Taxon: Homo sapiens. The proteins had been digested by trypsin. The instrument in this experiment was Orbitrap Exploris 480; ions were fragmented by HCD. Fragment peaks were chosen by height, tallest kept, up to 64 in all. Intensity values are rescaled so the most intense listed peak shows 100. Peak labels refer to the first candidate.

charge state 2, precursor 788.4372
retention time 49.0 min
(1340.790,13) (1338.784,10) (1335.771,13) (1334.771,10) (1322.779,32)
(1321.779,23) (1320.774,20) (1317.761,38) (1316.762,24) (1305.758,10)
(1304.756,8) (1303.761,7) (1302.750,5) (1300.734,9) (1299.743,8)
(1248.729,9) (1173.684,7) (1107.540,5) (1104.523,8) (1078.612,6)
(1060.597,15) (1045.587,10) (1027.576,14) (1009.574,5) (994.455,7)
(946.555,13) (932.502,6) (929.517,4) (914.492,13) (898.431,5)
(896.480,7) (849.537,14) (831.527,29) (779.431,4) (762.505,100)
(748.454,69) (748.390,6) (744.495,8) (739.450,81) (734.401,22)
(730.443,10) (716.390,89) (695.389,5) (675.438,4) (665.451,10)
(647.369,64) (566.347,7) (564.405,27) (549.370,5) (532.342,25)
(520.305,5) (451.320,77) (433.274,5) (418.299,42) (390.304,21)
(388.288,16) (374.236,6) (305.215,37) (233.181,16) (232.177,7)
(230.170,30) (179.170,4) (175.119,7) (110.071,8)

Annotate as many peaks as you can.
[(762.505, "y4+"), (716.390, "b4-H3PO4+"), (739.450, "parent-H3PO4++"), (451.320, "y1+"), (647.369, "b3+"), (418.299, "b1+"), (305.215, "tag ion"), (831.527, "y5-H3PO4+"), (564.405, "y2+"), (532.342, "b2+"), (390.304, "a1+"), (1060.597, "y7-H3PO4+"), (1027.576, "b7-H3PO4+"), (946.555, "y6-H3PO4+"), (914.492, "b6-H3PO4+"), (665.451, "y3+"), (744.495, "y4-H2O+"), (994.455, "b6-H2O+"), (1107.540, "b7-H2O+"), (779.431, "parent-H2O++")]

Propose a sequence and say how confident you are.
[TMTpro]-LNDS[Phospho]PTLK[TMTpro] - 99%

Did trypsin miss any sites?
There are none.

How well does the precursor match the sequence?
The calculated m/z is 788.4356, so the error is +2.0 ppm.

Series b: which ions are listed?
b1, b2 and b3.